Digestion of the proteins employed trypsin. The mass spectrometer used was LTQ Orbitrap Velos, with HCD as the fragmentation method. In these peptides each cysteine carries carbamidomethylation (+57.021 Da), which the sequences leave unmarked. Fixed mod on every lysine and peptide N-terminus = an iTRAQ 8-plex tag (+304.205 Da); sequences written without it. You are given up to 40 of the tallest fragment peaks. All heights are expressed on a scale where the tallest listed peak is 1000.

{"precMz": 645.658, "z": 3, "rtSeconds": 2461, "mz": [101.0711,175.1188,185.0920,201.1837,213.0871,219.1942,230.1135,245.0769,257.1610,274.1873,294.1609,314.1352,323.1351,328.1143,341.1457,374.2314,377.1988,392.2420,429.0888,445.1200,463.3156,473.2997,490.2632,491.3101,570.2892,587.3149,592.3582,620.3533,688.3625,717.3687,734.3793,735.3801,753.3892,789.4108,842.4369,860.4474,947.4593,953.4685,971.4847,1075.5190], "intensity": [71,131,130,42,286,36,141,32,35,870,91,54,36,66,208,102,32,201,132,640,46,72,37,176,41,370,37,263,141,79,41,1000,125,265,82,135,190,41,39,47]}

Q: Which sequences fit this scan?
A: SVEDPDQATTPTDVR (very high)

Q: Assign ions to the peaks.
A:
101.07: imm(Q)
175.12: y1+
185.09: int. DP-CO
213.09: int. DP
245.08: int. ED
257.16: y2-NH3+
274.19: y2+
294.16: y5++
314.14: int. PTD
328.11: int. DPD
341.15: int. PDQ
392.24: b1+
463.32: a2+
473.30: b2-H2O+
490.26: y4+
491.31: b2+
570.29: y5-NH3+
587.31: y5+
592.36: a3+
620.35: b3+
688.36: y6+
717.37: b4-H2O+
735.38: b4+
789.41: y7+
842.44: y8-H2O+
860.45: y8+
947.46: b6+
971.48: y9-NH3+
1075.52: b7+